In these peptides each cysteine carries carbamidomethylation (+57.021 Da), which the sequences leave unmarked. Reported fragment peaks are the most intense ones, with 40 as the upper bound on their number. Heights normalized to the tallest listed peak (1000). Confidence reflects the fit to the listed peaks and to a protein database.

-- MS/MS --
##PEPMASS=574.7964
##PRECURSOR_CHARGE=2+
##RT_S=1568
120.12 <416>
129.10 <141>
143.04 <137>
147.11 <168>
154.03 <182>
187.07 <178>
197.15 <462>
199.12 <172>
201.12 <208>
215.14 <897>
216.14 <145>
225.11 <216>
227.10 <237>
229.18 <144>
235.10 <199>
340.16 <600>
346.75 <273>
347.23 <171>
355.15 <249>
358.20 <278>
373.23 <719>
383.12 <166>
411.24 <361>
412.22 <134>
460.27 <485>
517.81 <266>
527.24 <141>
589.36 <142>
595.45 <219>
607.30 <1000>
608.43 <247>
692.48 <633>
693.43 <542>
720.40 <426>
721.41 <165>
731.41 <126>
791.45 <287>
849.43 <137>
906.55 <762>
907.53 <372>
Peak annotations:
| m/z | ion |
|---|---|
| 147.11 | y1 +K |
| 373.23 | y3 +PE |
| 460.27 | y4 +S |
| 607.30 | y5 +F |
| 720.40 | y6 +I |
| 791.45 | y7 +A |
| 906.55 | y8 +D |
| 358.20 | b3 +EID |
| 129.10 | y1-18 |
| 355.15 | y3-18 |
| 589.36 | y5-18 |
| 225.11 | b2-18 |
| 340.16 | b3-18 |
| 411.24 | b4-18 |
| 215.14 | a2 |
| 120.12 | F immonium |
| 412.22 | b4-18 iso1 |
| 608.43 | y5 iso1 |
| 721.41 | y6 iso1 |
| 907.53 | y8 iso1 |
Putative IDs:
1. EIDAIFSPEK - 99%
Modifications: none | Chemical formula: C52H81N11O18 | Matched intensity: 63% | Backbone bonds with an ion: 7 of 9 | Residues whose order the peaks leave open: E1-I2, P8-E9

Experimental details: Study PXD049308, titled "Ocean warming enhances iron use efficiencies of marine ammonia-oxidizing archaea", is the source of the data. organism=Nitrosopumilus maritimus SCM1. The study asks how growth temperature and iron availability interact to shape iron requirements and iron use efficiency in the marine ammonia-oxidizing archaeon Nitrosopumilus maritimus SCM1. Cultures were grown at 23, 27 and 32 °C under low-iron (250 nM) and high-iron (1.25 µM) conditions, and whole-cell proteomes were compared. The sample: strain: SCM1; material: whole cells; medium: trace metal clean medium with 1 mM ammonia. Proteins were cut into peptides with trypsin. Instrument | Orbitrap Fusion. The fragment scans are low resolution (about ±0.5 m/z).